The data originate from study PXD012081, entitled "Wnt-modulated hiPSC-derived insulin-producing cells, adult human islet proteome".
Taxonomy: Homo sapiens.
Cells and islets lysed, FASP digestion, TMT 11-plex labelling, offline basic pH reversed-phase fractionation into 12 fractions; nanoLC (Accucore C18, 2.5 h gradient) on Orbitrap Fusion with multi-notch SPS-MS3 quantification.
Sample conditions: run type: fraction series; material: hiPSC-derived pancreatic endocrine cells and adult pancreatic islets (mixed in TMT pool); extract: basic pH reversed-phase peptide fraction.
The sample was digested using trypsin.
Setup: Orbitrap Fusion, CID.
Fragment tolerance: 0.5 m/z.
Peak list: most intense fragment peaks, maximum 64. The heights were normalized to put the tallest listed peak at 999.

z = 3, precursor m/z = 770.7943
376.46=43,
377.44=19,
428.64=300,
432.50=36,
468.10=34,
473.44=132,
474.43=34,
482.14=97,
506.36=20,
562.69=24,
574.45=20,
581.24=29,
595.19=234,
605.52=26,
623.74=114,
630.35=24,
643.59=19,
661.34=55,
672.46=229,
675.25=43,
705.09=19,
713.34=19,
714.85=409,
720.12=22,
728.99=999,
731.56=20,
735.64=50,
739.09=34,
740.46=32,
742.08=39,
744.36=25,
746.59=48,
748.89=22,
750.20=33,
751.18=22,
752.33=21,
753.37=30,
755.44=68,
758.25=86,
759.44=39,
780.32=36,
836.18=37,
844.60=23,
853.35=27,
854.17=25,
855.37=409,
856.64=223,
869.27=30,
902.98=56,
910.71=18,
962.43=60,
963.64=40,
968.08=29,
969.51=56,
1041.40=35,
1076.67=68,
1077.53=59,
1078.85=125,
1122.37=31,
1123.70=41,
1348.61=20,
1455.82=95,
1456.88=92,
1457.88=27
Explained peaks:
428.64,y6²⁺
473.44,y2
474.43,y2 13C
482.14,b4²⁺
506.36,b2
595.19,b6²⁺
623.74,b7²⁺
661.34,y4
740.46,y5-H2O
758.25,y5
759.44,y5 13C
855.37,y6
902.98,y13²⁺
962.43,b4
1348.61,y11
1455.82,b9
1456.88,b9 13C
Rank 1: (tmt)-FEK(tmt)VPEGPIPPSTPK(tmt)
Estimated confidence: 99%
Alternatives: none in contention
Molecular formula: C100[13C]12H179N20[15N]3O28
Calculated monoisotopic mass: 2309.3604 Da
Backbone bonds with an ion: 8 of 14
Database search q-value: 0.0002
Protein: Beta-galactosidase (GLB1, P16278)
Taxon: Homo sapiens
Order taken from the database: F1-E2, K3-V4, P5-E6, P8-I9, S12-T13, P14-K15